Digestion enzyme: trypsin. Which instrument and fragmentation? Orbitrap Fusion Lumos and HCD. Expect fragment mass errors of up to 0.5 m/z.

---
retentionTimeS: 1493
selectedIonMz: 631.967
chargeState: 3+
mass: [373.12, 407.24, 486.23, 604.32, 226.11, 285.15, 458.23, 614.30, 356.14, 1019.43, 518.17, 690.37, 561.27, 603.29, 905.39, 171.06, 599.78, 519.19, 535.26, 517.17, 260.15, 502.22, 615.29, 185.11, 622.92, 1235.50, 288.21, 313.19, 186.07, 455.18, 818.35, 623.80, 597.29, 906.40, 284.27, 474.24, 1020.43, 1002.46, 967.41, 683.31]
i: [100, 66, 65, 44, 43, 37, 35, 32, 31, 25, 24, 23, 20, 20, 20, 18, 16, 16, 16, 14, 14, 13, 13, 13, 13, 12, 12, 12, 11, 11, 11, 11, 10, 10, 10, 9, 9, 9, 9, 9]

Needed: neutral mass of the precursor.
The m/z less the proton mass (1.00728), all multiplied by 3, is 1892.879 Da.

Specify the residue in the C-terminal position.
Lysine (K)

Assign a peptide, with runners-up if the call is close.
* AVNAVGM[Oxidation]SENSQESDVIK 99%

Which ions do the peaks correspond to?
ion	m/z
b10-H2O++	486.23
b3+	285.15
b4+	356.14
y9+	1019.43
y6+	690.37
y5+	561.27
y8+	905.39
b2+	171.06
y2+	260.15
y11+	1235.50
b5+	455.18
y7+	818.35
y8+ M+1	906.40
y4+	474.24
y9+ M+1	1020.43
y9-NH3+	1002.46

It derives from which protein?
Myomesin-2 (MYOM2, P54296), residues 686 to 703.

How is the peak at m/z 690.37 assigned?
Assignment for m/z 690.37: y6+, i.e. the last 6 residues (ESDVIK), charge 1+.

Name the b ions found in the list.
b2, b3, b4 and b5.

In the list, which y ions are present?
y2, y4, y5, y6, y7, y8, y9 and y11.